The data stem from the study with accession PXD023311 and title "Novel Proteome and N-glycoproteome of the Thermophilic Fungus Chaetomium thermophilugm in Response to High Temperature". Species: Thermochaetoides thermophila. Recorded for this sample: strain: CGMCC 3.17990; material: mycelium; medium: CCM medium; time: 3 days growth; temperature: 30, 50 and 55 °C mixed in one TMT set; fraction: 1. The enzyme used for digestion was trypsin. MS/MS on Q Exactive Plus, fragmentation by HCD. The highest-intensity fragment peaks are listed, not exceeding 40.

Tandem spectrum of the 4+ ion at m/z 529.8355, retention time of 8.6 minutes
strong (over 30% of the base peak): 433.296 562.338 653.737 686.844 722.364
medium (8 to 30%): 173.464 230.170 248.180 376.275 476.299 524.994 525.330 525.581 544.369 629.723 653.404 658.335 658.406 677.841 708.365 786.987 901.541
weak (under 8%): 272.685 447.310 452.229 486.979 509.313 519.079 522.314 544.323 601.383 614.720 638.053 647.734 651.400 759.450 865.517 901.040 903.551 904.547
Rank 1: [TMT6plex]-K[TMT6plex]VE[Carbamidomethyl]K[TMT6plex]QTGGPAK[TMT6plex]
Confidence: 65%
Other possibilities: none
Measured neutral mass: 2115.313 Da
Fragment assignments: {"intact tag": 230.170, "y3++": 272.685, "y1": 376.275, "y2": 447.310, "b6+++": 486.979, "b8+++": 524.994, "precursor-H2O++++": 525.330, "precursor-NH3++++": 525.581, "y3": 544.369, "y4": 601.383, "y5": 658.406, "y6": 759.450, "b8++": 786.987}